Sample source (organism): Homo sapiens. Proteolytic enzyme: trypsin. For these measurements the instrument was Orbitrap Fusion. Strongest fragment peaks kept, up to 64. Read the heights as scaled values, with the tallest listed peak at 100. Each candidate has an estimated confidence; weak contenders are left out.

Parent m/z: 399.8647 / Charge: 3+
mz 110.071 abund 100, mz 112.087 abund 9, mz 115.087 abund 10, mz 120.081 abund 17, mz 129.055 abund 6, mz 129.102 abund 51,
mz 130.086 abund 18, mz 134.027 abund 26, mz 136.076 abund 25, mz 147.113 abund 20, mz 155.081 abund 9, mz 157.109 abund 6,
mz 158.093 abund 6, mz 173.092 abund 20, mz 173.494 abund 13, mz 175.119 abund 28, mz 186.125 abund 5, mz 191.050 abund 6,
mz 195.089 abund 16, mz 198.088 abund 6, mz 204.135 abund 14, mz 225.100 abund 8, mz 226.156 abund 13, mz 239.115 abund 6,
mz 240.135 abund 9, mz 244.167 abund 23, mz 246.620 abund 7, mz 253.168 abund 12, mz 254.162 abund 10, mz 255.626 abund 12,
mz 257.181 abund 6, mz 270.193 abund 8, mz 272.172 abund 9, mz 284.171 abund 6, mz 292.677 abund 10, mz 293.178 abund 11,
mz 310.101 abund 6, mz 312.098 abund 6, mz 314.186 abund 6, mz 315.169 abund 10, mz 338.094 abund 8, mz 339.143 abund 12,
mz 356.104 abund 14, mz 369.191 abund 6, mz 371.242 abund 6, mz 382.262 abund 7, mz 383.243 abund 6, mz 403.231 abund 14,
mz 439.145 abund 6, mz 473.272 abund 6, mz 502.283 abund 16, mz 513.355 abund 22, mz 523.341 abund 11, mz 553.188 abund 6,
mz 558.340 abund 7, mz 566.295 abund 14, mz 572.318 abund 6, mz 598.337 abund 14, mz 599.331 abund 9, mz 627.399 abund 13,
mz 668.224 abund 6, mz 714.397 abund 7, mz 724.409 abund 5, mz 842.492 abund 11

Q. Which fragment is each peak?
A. 147.11 y1 +K, 244.17 y2 +P, 513.36 y4 +LR, 257.18 y4^2, 627.40 y5 +N, 842.49 y7 +TN, 356.10 b3 +C[Carboxymethyl]GH, 129.10 y1-H2O, 130.09 y1-NH3, 226.16 y2-H2O, 382.26 y3-H2O, 383.24 y3-NH3, 724.41 y6-NH3, 338.09 b3-H2O, 439.15 b4-H2O, 553.19 b5-H2O, 134.03 a1, 191.05 a2, 110.07 imm H, 112.09 imm R-NH3

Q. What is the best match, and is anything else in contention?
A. C[Carboxymethyl]GHTNNLRPK
Estimated probability: 99%

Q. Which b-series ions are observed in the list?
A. b3.

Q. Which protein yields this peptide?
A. Ubiquitin-ribosomal protein eL40 fusion protein (UBA52, P62987), residues 115 to 124.

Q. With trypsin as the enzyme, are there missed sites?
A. Zero missed sites.

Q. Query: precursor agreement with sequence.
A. Expected m/z 399.8646; deviation +0.2 ppm.